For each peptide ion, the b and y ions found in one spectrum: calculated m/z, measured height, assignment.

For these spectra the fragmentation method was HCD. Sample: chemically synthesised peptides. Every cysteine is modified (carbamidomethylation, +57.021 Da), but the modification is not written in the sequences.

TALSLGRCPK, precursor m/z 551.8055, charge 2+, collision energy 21
(147.113, 20) [y1+]; (173.092, 37) [b2+]; (244.166, 33) [y2+]; (286.176, 19) [b3+]
(373.208, 8) [b4+]; (409.221, 30) [y7++]; (465.763, 100) [y8++]; (501.282, 10) [y9++]
(617.319, 58) [y5+]; (699.415, 9) [b7+]; (730.403, 20) [y6+]; (817.435, 48) [y7+]
(859.445, 35) [b8+]; (930.519, 22) [y8+]; (956.498, 8) [b9+]

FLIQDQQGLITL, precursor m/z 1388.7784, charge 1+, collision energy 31
(261.160, 100) [b2+]; (374.244, 39) [b3+]; (502.302, 22) [b4+]; (617.329, 39) [b5+]
(745.388, 31) [b6+]; (873.446, 33) [b7+]; (930.468, 64) [b8+]; (1015.542, 15) [y9+]
(1043.552, 32) [b9+]

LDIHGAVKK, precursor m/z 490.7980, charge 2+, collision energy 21
(147.113, 26) [y1+]; (229.118, 6) [b2+]; (275.208, 3) [y2+]; (320.200, 9) [y6++]
(342.202, 6) [b3+]; (376.742, 100) [y7++]; (417.745, 7) [b8++]; (434.256, 12) [y8++]
(479.261, 17) [b4+]; (502.335, 24) [y5+]; (607.320, 3) [b6+]; (639.394, 25) [y6+]
(706.388, 19) [b7+]; (752.478, 9) [y7+]; (834.483, 28) [b8+]; (867.505, 2) [y8+]

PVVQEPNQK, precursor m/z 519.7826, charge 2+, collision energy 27
(147.113, 13) [y1+]; (197.128, 71) [b2+]; (296.197, 22) [b3+]; (421.722, 7) [y7++]
(424.255, 8) [b4+]; (471.256, 3) [y8++]; (486.267, 36) [y4+]; (553.298, 18) [b5+]
(615.310, 20) [y5+]; (743.368, 37) [y6+]; (764.394, 3) [b7+]; (842.437, 100) [y7+]
(892.452, 4) [b8+]; (941.505, 16) [y8+]

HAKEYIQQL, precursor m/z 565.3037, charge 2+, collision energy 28
(132.102, 8) [y1+]; (209.103, 30) [b2+]; (260.160, 48) [y2+]; (337.198, 5) [b3+]
(371.698, 10) [b6++]; (388.219, 9) [y3+]; (435.727, 29) [b7++]; (466.241, 8) [b4+]
(499.756, 58) [b8++]; (501.303, 3) [y4+]; (629.304, 29) [b5+]; (742.388, 75) [b6+]
(870.447, 100) [b7+]; (921.504, 17) [y7+]; (992.541, 16) [y8+]; (998.505, 4) [b8+]

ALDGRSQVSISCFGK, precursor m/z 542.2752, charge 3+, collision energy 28
(147.113, 6) [y1+]; (185.128, 11) [b2+]; (204.134, 3) [y2+]; (300.155, 2) [b3+]
(351.203, 3) [y3+]; (356.178, 1) [y6++]; (364.688, 1) [b7++]; (414.222, 1) [b8++]
(449.229, 3) [y8++]; (511.233, 2) [y4+]; (513.278, 1) [b5+]; (514.280, 6) [b10++]
(598.265, 13) [y5+]; (634.824, 1) [y11++]; (663.335, 14) [y12++]; (711.346, 6) [b13++]
(711.349, 6) [y6+]; (720.849, 100) [y13++]; (728.369, 8) [b7+]; (739.856, 1) [b14++]
(777.391, 6) [y14++]; (798.381, 13) [y7+]; (827.437, 3) [b8+]; (897.450, 4) [y8+]
(914.469, 1) [b9+]

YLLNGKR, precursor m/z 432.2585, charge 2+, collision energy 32
(175.119, 20) [y1+]; (277.155, 17) [b2+]; (474.278, 41) [y4+]; (587.362, 100) [y5+]
(700.446, 18) [y6+]

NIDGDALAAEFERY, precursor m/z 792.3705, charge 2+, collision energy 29
(182.081, 1) [y1+]; (228.134, 75) [b2+]; (338.182, 19) [y2+]; (343.161, 21) [b3+]
(400.183, 4) [b4+]; (443.209, 1) [y7++]; (467.225, 9) [y3+]; (515.210, 13) [b5+]
(586.247, 21) [b6+]; (614.293, 30) [y4+]; (699.331, 9) [b7+]; (735.349, 2) [y13++]
(743.336, 27) [y5+]; (770.368, 5) [b8+]; (814.373, 58) [y6+]; (841.405, 2) [b9+]
(885.410, 90) [y7+]; (970.448, 1) [b10+]; (998.494, 40) [y8+]; (1069.531, 30) [y9+]
(1184.558, 11) [y10+]; (1241.580, 38) [y11+]; (1356.607, 100) [y12+]

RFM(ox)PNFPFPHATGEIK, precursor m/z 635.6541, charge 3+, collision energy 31
(147.113, 64) [y1+]; (260.197, 47) [y2+]; (331.658, 26) [b5++]; (378.206, 25) [y7++]
(405.192, 35) [b6++]; (426.732, 63) [y8++]; (446.261, 7) [y4+]; (451.212, 36) [b3+]
(453.718, 10) [b7++]; (500.267, 4) [y9++]; (547.309, 16) [y5+]; (548.793, 6) [y10++]
(618.346, 46) [y6+]; (644.308, 20) [b10++]; (662.308, 42) [b5+]; (679.349, 3) [y12++]
(679.827, 12) [b11++]; (755.405, 31) [y7+]; (758.861, 9) [b13++]; (809.376, 100) [b6+]
(823.383, 33) [b14++]; (852.457, 85) [y8+]; (879.925, 5) [b15++]; (999.526, 13) [y9+]
(1053.497, 37) [b8+]; (1096.579, 18) [y10+]

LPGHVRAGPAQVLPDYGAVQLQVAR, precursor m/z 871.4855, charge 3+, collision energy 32
(175.119, 15) [y1+]; (211.144, 5) [b2+]; (246.156, 3) [y2+]; (473.283, 7) [y4+]
(478.775, 6) [b10++]; (504.293, 4) [b5+]; (542.804, 100) [b11++]; (586.367, 7) [y5+]
(592.338, 64) [b12++]; (648.880, 15) [b13++]; (658.852, 16) [y12++]; (813.494, 12) [y7+]
(884.531, 7) [y8+]; (941.553, 28) [y9+]; (956.542, 9) [b10+]; (1084.601, 15) [b11+]
(1104.616, 25) [y10+]; (1183.669, 17) [b12+]; (1201.656, 4) [y23++]; (1219.643, 8) [y11+]
(1219.669, 8) [b24++]; (1296.754, 16) [b13+]; (1316.696, 96) [y12+]; (1429.780, 8) [y13+]

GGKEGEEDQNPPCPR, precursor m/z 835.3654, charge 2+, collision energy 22
(272.172, 13) [y2+]; (372.188, 11) [b4+]; (529.255, 11) [y4+]; (558.252, 8) [b6+]
(626.308, 100) [y5+]; (687.294, 8) [b7+]; (740.351, 14) [y6+]; (778.344, 17) [y13++]
(802.321, 26) [b8+]; (868.409, 30) [y7+]; (983.436, 15) [y8+]; (1044.423, 66) [b10+]
(1112.479, 8) [y9+]; (1298.543, 19) [y11+]; (1398.559, 9) [b13+]; (1427.586, 14) [y12+]

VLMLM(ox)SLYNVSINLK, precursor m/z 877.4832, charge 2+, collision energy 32
(147.113, 17) [y1+]; (213.160, 100) [b2+]; (260.197, 13) [y2+]; (344.200, 48) [b3+]
(374.240, 37) [y3+]; (457.284, 10) [b4+]; (487.324, 16) [y4+]; (574.356, 55) [y5+]
(604.320, 7) [b5+]; (649.345, 6) [y11++]; (673.424, 16) [y6+]; (691.352, 7) [b6+]
(705.887, 4) [y12++]; (787.467, 38) [y7+]; (804.436, 7) [b7+]; (827.949, 2) [y14++]
(950.531, 68) [y8+]; (1063.615, 25) [y9+]; (1150.647, 67) [y10+]; (1180.610, 4) [b10+]
(1297.682, 32) [y11+]; (1410.766, 16) [y12+]; (1541.807, 7) [y13+]

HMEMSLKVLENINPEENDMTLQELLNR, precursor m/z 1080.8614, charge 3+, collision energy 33
(175.119, 35) [y1+]; (269.107, 100) [b2+]; (289.162, 25) [y2+]; (398.149, 33) [b3+]
(402.246, 33) [y3+]; (478.738, 12) [b8++]; (515.330, 49) [y4+]; (529.190, 29) [b4+]
(535.280, 4) [b9++]; (599.802, 5) [b10++]; (616.222, 27) [b5+]; (644.373, 40) [y5+]
(656.823, 9) [b11++]; (713.365, 8) [b12++]; (729.306, 60) [b6+]; (770.387, 12) [b13++]
(772.431, 49) [y6+]; (851.409, 13) [y14++]; (857.401, 25) [b7+]; (885.515, 47) [y7+]
(956.469, 19) [b8+]; (986.563, 70) [y8+]; (1069.553, 16) [b9+]; (1117.603, 78) [y9+]
(1198.596, 15) [b10+]; (1232.630, 32) [y10+]; (1312.639, 17) [b11+]; (1346.673, 45) [y11+]
(1425.723, 13) [b12+]; (1475.716, 41) [y12+]; (1476.711, 28) [b25++]; (1539.766, 18) [b13+]
(1604.758, 15) [y13+]; (1701.811, 74) [y14+]; (1815.854, 20) [y15+]

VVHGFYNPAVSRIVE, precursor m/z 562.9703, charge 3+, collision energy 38
(148.060, 13) [y1+]; (199.144, 1) [b2+]; (247.129, 5) [y2+]; (336.203, 25) [b3+]
(352.182, 1) [b6++]; (360.213, 1) [y3+]; (393.224, 17) [b4+]; (409.203, 5) [b7++]
(435.756, 9) [y8++]; (457.730, 3) [b8++]; (493.248, 1) [b9++]; (516.314, 5) [y4+]
(540.293, 21) [b5+]; (542.782, 1) [b10++]; (603.346, 45) [y5+]; (664.349, 2) [b12++]
(702.414, 100) [y6+]; (773.452, 35) [y7+]; (817.399, 53) [b7+]; (870.504, 24) [y8+]
(984.547, 1) [y9+]; (985.489, 2) [b9+]